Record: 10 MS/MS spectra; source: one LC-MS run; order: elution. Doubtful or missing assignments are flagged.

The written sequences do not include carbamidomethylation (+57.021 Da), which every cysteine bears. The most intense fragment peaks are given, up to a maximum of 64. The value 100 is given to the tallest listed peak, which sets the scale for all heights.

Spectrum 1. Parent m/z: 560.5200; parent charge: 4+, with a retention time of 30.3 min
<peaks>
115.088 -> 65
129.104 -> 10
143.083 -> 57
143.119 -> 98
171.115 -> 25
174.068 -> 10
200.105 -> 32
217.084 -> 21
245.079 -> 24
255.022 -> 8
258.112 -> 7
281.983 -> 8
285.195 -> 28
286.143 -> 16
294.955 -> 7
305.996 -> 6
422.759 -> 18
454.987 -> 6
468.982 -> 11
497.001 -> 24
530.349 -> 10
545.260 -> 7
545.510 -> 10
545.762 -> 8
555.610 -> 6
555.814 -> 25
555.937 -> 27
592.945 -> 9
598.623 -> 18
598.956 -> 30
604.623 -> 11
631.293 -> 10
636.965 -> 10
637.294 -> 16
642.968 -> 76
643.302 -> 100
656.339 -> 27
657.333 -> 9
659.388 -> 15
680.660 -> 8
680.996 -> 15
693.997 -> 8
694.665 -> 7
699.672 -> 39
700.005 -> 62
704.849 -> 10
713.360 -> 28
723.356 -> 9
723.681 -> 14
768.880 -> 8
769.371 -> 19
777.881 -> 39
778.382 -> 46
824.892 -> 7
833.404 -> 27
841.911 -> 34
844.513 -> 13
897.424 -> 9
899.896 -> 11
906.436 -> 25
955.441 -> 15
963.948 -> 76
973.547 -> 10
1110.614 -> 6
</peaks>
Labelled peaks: y16^3+ isotope = 643.30; y16^3+ = 642.97; y16^2+ = 963.95; a2 = 115.09; y18^3+ isotope = 700.01; b2 = 143.08; y13^2+ isotope = 778.38; y18^3+ = 699.67; y13^2+ = 777.88; y14^2+ = 841.91; b3 = 200.11; y12^2+ = 713.36; y6-H2O = 656.34; y14-NH3^2+ = 833.40; y15^2+ = 906.44; y13-NH3^2+ = 769.37; GID internal = 286.14; y17^3+ isotope = 681.00; y16-NH3^2+ = 955.44; y15^3+ = 604.62; y12-NH3^2+ = 704.85; y6-NH3 = 657.33; y19^3+ = 723.36; y15-H2O^2+ = 897.42; y13-H2O^2+ = 768.88; y17^3+ = 680.66
Proposed peptide: AAGIDEQENWHEGKEN(deam)IRAA (60%) / AAGIDEQEN(deam)WHEGKENIRAA (25%)
Neutral mass: 2238.051 Da

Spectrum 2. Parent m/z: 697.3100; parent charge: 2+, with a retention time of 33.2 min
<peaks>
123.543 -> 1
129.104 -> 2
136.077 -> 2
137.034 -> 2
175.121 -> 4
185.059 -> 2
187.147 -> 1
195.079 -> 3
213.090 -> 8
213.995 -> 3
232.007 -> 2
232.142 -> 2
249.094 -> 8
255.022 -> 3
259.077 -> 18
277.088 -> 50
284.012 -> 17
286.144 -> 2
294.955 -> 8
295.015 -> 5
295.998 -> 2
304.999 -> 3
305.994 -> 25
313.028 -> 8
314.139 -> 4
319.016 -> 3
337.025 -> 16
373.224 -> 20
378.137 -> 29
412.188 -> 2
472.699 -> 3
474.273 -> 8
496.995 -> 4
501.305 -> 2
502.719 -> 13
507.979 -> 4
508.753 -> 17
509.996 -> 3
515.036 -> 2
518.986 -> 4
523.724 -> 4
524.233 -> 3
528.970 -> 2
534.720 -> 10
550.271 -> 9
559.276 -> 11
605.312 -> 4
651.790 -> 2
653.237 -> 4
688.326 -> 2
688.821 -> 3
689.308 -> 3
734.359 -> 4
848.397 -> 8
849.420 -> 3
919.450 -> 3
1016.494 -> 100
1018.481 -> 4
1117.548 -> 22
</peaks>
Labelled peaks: y9 = 1016.49; b2 = 277.09; b3 = 378.14; y10 = 1117.55; y3 = 373.22; b2-H2O = 259.08; y9^2+ = 508.75; y10^2+ = 559.28; y10-H2O^2+ = 550.27; b2-CH4SO = 213.09; y7 = 848.40; y4 = 474.27; a2 = 249.09; b3-CH4SO = 314.14; y6 = 734.36; y5 = 605.31; y1 = 175.12; PANE internal = 412.19
Proposed peptide: M(ox)ETPANEMTPTR (99%)
Modified residues: oxidation on M1 | Elemental formula: C55H92N16O22S2 | Backbone bonds with an ion: 8 of 11 | Neutral mass: 1392.605 Da | Order taken from the database: M1-E2, P4-A5, P10-T11

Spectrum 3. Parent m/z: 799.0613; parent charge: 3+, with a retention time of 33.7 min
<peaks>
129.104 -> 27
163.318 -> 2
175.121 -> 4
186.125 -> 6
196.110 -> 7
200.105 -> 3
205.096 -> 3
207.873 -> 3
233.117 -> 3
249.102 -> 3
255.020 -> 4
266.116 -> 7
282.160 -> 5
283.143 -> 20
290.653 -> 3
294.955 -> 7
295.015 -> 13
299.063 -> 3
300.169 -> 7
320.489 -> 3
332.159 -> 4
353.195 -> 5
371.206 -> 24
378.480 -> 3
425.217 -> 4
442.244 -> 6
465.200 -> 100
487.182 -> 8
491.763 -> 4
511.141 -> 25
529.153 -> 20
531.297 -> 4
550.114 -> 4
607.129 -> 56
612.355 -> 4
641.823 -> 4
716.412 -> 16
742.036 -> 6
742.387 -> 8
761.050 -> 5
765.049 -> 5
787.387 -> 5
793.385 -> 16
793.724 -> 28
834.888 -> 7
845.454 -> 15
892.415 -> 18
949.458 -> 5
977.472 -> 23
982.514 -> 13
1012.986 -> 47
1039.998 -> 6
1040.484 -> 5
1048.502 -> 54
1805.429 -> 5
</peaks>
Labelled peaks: y18^2+ = 1048.50; y17^2+ = 1012.99; p-NH3^3+ isotope = 793.72; y16^2+ = 977.47; y14^2+ = 892.42; p-NH3^3+ = 793.39; y6 = 716.41; y7 = 845.45; y8 = 982.51; y13^2+ = 834.89; y19^3+ = 742.04; b3^2+ = 186.13; y18-NH3^2+ = 1040.00; y4 = 531.30; y10^2+ = 641.82; y1 = 175.12; y8^2+ = 491.76; AAG internal = 200.11
Proposed peptide: (carb)-KKAAGIDEQENWHEGKENIR (95%)
Modified residues: carbamylation on the N-terminus | Elemental formula: C101H159N33O35 | Backbone bonds with an ion: 12 of 19 | Neutral mass: 2394.162 Da | Order taken from the database: G5-I6, E8-E10, N11-W12, G15-K16, E17-I19

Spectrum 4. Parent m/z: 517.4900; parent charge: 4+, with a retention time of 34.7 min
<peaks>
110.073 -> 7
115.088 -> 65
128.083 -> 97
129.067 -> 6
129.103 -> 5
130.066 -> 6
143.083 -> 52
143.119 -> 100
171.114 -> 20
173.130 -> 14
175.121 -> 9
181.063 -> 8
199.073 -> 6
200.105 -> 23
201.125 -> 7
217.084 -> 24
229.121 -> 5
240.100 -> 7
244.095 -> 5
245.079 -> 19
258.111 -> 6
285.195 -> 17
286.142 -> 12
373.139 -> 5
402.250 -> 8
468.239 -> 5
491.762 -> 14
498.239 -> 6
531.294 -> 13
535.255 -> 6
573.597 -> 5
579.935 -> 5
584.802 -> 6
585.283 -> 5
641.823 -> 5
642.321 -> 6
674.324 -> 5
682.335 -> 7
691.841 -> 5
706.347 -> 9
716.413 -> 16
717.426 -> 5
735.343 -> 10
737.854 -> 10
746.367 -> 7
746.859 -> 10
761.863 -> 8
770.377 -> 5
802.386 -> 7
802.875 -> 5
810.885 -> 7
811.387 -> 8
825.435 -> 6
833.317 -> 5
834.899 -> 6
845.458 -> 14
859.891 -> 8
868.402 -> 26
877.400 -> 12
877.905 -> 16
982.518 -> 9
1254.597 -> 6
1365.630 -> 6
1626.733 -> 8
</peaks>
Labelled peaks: a2 = 143.08; y6 = 716.41; y8^2+ = 491.76; y7 = 845.46; y4 = 531.29; GID internal = 286.14; y1 = 175.12; y11^2+ = 706.35; y8 = 982.52; y3 = 402.25; y12-NH3^2+ = 761.86; imm(H) = 110.07; y10^2+ isotope = 642.32; y9^2+ = 584.80; y13^2+ = 834.90; DEQ internal = 373.14; y12^2+ = 770.38; y10^2+ = 641.82
Proposed peptide: (ac)-AGIDEQENWHEGKENIR (90%)
Modified residues: acetylation on the N-terminus | Elemental formula: C87H131N27O32 | Backbone bonds with an ion: 11 of 16 | Neutral mass: 2065.931 Da | Order taken from the database: A1-D4, G12-K13, N15-I16

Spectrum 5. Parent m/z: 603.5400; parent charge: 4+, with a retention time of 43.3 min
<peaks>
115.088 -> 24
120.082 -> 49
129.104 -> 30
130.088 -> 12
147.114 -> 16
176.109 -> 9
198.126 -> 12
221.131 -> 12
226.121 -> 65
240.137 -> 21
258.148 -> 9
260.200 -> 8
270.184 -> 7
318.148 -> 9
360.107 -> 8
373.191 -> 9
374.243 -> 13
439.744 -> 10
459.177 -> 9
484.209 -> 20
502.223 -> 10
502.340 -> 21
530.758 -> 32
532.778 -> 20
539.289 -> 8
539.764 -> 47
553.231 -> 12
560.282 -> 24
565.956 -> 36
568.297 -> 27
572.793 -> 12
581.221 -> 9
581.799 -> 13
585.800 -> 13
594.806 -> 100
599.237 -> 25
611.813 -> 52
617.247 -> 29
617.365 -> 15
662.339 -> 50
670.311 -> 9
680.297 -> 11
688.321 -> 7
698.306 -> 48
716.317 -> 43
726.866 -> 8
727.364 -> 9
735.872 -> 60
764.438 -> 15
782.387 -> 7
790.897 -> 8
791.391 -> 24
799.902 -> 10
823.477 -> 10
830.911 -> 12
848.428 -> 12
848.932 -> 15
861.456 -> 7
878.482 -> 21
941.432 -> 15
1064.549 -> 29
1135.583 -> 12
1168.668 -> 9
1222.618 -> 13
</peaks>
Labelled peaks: y14^2+ = 735.87; y12^2+ = 611.81; y13^2+ = 662.34; imm(F) = 120.08; b6-H2O = 698.31; b6 = 716.32; y10 = 1064.55; b5 = 617.25; y11^2+ = 568.30; b5-H2O = 599.24; y15-NH3^2+ = 791.39; y8 = 878.48; b2-H2O = 240.14; y10^2+ = 532.78; b4-H2O = 484.21; b8 = 941.43; y16^2+ isotope = 848.93; y12 = 1222.62; y16^2+ = 848.43; y11 = 1135.58; y8^2+ = 439.74; y15^2+ = 799.90; b4 = 502.22; b2 = 258.15; y14-NH3^2+ = 727.36; PQF internal = 373.19; EDDV internal = 459.18; EDD internal = 360.11; y14-H2O^2+ = 726.87; y15-H2O^2+ = 790.90; y8-NH3 = 861.46; a6 = 688.32
Proposed peptide: EKEDDVPQFTSAGEN(deam)FDKLLAG (90%)
Modified residues: deamidation on N15 | Elemental formula: C105H159N25O40 | Backbone bonds with an ion: 11 of 21 | Neutral mass: 2410.131 Da | Order taken from the database: E1-K2, E3-D4, G13-E14, N15-G22

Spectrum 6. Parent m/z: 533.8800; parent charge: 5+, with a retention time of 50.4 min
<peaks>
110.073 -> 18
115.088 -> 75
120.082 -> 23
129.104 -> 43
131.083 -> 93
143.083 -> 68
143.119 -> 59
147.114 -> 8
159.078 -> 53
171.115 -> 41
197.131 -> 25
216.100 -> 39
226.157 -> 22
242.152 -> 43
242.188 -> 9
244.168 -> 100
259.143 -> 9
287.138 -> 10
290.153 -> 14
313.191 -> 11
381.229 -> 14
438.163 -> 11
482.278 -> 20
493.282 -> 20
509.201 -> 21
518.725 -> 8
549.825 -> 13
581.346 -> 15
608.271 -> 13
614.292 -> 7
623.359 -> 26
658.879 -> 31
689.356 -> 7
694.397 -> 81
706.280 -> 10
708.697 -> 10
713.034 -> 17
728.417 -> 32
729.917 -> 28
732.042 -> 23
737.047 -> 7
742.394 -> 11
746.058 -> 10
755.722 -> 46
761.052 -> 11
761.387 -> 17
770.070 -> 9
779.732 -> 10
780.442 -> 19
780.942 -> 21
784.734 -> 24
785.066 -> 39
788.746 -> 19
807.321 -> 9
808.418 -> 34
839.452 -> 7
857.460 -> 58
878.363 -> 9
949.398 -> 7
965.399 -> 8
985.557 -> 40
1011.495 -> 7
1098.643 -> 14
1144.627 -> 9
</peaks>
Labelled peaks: y2 = 244.17; y12^2+ = 694.40; y7 = 857.46; y1-H2O = 129.10; b3^2+ = 171.12; y8 = 985.56; SAG internal = 216.10; y6 = 728.42; y11^2+ = 658.88; y13^2+ = 729.92; y10^2+ = 623.36; imm(F) = 120.08; y2-H2O = 226.16; y14^2+ isotope = 780.94; y4 = 482.28; y8^2+ = 493.28; y14^2+ = 780.44; imm(H) = 110.07; y5 = 581.35; AAF internal = 290.15; y9 = 1098.64; y3 = 381.23; y9^2+ = 549.83; SAGA internal = 287.14; y1 = 147.11; y7-H2O = 839.45
Proposed peptide: (ac)-IGKYRSAGACTAAAFLKEFVTHPK (90%)
Modified residues: acetylation on the N-terminus | Elemental formula: C121H189N33O33S | Backbone bonds with an ion: 15 of 23 | Neutral mass: 2664.364 Da | Order taken from the database: I1-K3, Y4-C10

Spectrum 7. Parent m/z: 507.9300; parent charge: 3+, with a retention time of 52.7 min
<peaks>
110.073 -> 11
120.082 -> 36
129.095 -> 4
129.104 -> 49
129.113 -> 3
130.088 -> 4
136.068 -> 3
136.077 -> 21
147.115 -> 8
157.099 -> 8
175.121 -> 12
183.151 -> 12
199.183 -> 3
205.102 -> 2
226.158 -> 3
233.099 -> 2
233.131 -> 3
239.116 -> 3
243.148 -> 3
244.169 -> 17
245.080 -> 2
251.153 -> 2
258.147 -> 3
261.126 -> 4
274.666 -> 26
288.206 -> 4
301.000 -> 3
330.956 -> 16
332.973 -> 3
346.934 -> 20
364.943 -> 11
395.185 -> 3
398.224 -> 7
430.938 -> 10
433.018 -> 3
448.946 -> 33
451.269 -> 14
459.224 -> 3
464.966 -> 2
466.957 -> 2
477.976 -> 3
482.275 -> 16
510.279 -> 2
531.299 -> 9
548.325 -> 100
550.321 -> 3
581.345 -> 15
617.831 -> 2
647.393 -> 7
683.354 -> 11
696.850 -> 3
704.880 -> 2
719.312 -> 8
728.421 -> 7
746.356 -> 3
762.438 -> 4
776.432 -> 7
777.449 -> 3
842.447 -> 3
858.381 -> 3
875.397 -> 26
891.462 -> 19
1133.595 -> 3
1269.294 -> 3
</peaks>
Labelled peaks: y4 = 548.33; a2 = 129.10; y4^2+ = 274.67; b8 = 875.40; imm(Y) = 136.08; y7 = 891.46; y3 = 451.27; y1 = 175.12; y11^2+ = 683.35; y4-NH3 = 531.30; b2 = 157.10; y5 = 647.39; y6 = 776.43; PY internal = 261.13; y2 = 288.21; PY-CO internal = 233.13; b7 = 746.36; NK internal = 243.15; TNKD internal = 459.22; b8-NH3 = 858.38; y9 = 1133.60; y8^2+ = 510.28; DE internal = 245.08; y10^2+ = 617.83; MT-CO internal = 205.10; MT internal = 233.10
Proposed peptide: GVMTNKDEVPYLR (99%)
Modified residues: none | Elemental formula: C66H108N18O21S | Backbone bonds with an ion: 11 of 12 | Neutral mass: 1520.768 Da | Order taken from the database: G1-V2

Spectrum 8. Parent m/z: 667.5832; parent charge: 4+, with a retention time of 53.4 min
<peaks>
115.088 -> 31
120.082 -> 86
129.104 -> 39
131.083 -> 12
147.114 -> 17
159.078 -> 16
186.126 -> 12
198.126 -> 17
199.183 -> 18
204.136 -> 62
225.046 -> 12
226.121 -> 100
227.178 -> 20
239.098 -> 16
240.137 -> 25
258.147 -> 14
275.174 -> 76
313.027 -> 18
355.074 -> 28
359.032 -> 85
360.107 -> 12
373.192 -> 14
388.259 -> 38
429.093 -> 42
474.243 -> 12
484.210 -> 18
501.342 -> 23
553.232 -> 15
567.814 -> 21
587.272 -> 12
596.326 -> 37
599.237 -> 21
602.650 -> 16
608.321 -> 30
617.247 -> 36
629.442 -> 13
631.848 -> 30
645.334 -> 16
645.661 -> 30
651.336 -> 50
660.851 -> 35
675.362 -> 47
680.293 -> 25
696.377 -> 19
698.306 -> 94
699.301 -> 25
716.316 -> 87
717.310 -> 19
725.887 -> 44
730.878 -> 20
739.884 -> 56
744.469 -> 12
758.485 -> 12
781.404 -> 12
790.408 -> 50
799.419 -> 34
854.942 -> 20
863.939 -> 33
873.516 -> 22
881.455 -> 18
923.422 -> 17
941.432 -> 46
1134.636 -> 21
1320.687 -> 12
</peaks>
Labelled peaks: imm(F) = 120.08; y3 = 275.17; y2 = 204.14; y15-H2O^2+ = 790.41; y13^2+ = 675.36; y14^2+ = 725.89; y1-H2O = 129.10; y4 = 388.26; y11^2+ = 596.33; y15^2+ = 799.42; y16^2+ = 863.94; y12^2+ = 631.85; b2-H2O = 240.14; y5 = 501.34; y8-H2O = 873.52; y10^2+ = 567.81; y10 = 1134.64; y16-H2O^2+ = 854.94; y1 = 147.11; b2 = 258.15; y6 = 629.44; EDD internal = 360.11; y7 = 744.47; y2-H2O = 186.13
Proposed peptide: KEKEDDVPQ(deam)FTSAGENFDKLLAGK (75%) / KEKEDDVPQFTSAGENFDKLLAGK picked at isotope +1 (25%)
Neutral mass: 2666.304 Da

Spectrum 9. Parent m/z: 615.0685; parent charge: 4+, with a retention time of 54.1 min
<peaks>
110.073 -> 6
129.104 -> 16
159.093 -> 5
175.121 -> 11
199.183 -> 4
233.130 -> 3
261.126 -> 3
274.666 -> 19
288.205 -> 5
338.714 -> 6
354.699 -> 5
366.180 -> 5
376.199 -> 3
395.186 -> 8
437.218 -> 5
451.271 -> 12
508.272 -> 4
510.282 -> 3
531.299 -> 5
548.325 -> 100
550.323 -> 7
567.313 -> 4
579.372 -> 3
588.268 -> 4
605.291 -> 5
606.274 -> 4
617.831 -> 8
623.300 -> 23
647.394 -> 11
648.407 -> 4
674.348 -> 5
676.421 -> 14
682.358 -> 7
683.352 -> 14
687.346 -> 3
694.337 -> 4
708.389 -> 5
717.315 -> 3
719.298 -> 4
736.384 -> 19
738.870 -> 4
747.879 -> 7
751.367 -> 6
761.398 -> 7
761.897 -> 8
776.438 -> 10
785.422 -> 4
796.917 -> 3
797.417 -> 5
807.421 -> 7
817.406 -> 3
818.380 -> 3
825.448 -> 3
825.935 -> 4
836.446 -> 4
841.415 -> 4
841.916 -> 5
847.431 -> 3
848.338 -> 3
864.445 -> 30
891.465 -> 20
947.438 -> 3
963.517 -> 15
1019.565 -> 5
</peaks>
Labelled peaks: y4 = 548.33; y7 = 891.47; y4^2+ = 274.67; y11^2+ = 683.35; y3 = 451.27; y5 = 647.39; y1 = 175.12; y6 = 776.44; y10^2+ = 617.83; y13^2+ isotope = 761.90; WAH internal = 395.19; y13^2+ = 761.40; imm(H) = 110.07; HLD internal = 366.18; y2 = 288.21; imm(W) = 159.09; y11-H2O^2+ = 674.35; y8 = 1019.57; y14^2+ isotope = 797.42; AHLD internal = 437.22; y4-NH3 = 531.30; WAHL internal = 508.27; y14^2+ = 796.92; PY internal = 261.13; PY-CO internal = 233.13; b6^2+ = 376.20; y8^2+ = 510.28
Proposed peptide: KWAHLDIAGVMTNKDEVPYLR picked at isotope +1 (90%)
Modified residues: none | Elemental formula: C111H174N30O31S | Backbone bonds with an ion: 13 of 20 | Neutral mass: 2456.245 Da (M+1 peak) | Order taken from the database: K1-D6, G9-V10, T12-N13

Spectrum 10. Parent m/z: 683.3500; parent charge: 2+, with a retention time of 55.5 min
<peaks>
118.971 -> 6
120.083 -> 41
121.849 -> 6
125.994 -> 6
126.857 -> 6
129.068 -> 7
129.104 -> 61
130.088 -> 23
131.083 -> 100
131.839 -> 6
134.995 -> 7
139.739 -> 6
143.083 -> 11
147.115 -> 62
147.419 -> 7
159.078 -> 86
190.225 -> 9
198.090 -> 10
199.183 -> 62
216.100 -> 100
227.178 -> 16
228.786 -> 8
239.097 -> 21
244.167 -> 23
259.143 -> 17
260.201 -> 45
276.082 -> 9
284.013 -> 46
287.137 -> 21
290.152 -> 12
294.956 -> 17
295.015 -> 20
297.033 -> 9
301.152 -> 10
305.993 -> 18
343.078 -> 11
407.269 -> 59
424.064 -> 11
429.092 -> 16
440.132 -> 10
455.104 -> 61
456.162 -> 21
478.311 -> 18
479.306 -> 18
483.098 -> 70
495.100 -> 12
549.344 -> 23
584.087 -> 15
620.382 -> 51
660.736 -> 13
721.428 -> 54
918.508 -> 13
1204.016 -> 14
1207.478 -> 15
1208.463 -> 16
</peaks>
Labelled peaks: SAG internal = 216.10; y1 = 147.12; y1-H2O = 129.10; y3 = 407.27; y7 = 721.43; y6 = 620.38; y2 = 260.20; imm(F) = 120.08; y1-NH3 = 130.09; y5 = 549.34; SAGA internal = 287.14; y4 = 478.31; AAF internal = 290.15; SAG-H2O internal = 198.09
Proposed peptide: (ac)-RSAGACTAAAFLK (99%)
Modified residues: acetylation on the N-terminus | Elemental formula: C58H96N18O18S | Backbone bonds with an ion: 7 of 12 | Neutral mass: 1364.685 Da | Order taken from the database: R1-C6

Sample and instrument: The sample under study is from Homo sapiens. These are HCD spectra.